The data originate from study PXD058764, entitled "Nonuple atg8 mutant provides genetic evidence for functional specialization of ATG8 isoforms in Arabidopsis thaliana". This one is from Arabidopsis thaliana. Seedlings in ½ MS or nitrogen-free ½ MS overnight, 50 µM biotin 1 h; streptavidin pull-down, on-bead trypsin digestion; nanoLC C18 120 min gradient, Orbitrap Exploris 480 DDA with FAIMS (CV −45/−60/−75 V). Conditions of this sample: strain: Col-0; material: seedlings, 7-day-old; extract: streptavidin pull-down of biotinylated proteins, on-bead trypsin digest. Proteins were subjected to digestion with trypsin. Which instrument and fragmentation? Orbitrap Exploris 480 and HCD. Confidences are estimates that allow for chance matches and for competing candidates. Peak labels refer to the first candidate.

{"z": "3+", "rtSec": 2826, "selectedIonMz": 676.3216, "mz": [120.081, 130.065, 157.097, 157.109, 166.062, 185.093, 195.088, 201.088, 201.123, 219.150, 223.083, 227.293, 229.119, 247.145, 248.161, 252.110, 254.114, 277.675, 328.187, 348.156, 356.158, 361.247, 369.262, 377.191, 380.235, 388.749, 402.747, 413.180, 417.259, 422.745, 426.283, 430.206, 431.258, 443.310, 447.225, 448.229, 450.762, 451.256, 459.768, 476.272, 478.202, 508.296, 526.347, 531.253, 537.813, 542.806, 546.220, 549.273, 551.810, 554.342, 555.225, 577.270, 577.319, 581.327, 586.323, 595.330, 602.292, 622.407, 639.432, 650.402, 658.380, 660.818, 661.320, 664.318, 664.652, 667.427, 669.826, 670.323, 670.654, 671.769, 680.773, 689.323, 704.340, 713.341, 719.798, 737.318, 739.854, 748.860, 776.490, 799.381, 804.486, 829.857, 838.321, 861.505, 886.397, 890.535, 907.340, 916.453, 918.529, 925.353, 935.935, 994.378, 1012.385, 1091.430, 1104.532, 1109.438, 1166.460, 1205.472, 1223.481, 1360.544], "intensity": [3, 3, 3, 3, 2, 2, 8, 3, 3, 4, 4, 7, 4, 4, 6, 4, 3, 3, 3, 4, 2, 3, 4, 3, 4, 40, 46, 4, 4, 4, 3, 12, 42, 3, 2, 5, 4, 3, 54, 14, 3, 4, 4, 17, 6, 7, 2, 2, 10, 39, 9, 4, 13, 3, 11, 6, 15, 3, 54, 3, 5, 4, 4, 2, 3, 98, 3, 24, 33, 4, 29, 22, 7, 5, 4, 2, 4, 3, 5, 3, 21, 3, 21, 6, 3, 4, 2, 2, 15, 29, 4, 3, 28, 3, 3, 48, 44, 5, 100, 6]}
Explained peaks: 430.206 -> y4, 531.253 -> y5 +T, 602.292 -> y6 +A, 689.323 -> y7 +S, 838.321 -> y8 +C[Methylthio], 925.353 -> y9 +S, 1012.385 -> y10 +S, 1109.438 -> y11 +P, 555.225 -> y11^2, 1166.460 -> y12 +G, 1223.481 -> y13 +G, 1360.544 -> y14 +H, 680.773 -> y14^2, 737.318 -> y15^2 +L, 829.857 -> y17^2 +GQ, 886.397 -> y18^2 +L, 935.935 -> y19^2 +V, 369.262 -> b3 +RVL, 426.283 -> b4 +G, 554.342 -> b5 +Q, 277.675 -> b5^2, 667.427 -> b6 +L, 804.486 -> b7 +H, 402.747 -> b7^2, 861.505 -> b8 +G, 431.258 -> b8^2, 918.529 -> b9 +G, 459.768 -> b9^2, 508.296 -> b10^2 +P, 551.810 -> b11^2 +S, 595.330 -> b12^2 +S, 669.826 -> b13^2 +C[Methylthio], 713.341 -> b14^2 +S, 748.860 -> b15^2 +A, 799.381 -> b16^2 +T, 157.109 -> y1-H2O, 356.158 -> y3-NH3, 413.180 -> y4-NH3, 907.340 -> y9-H2O, 994.378 -> y10-H2O, 1091.430 -> y11-H2O, 546.220 -> y11-H2O^2, 1205.472 -> y13-H2O, 671.769 -> y14-H2O^2, 120.081 -> b2-NH3^2, 650.402 -> b6-NH3, 422.745 -> b8-NH3^2, 450.762 -> b9-H2O^2, 451.256 -> b9-NH3^2, 542.806 -> b11-H2O^2, 586.323 -> b12-H2O^2, 660.818 -> b13-H2O^2, 704.340 -> b14-H2O^2, 739.854 -> b15-H2O^2, 526.347 -> a5, 639.432 -> a6, 776.490 -> a7, 890.535 -> a9, 670.323 -> parent-H2O^3, 670.654 -> parent-NH3^3, 157.097 -> PS-CO internal, 185.093 -> PS internal, 195.088 -> HG internal, 252.110 -> HGG internal, 661.320 -> b13-H2O^2 iso1
Ranked matches:
1) RVLGQLHGGPSSC[Methylthio]SATGTN[Ammonia-loss]R (70%)
Observed mass: 2025.943 Da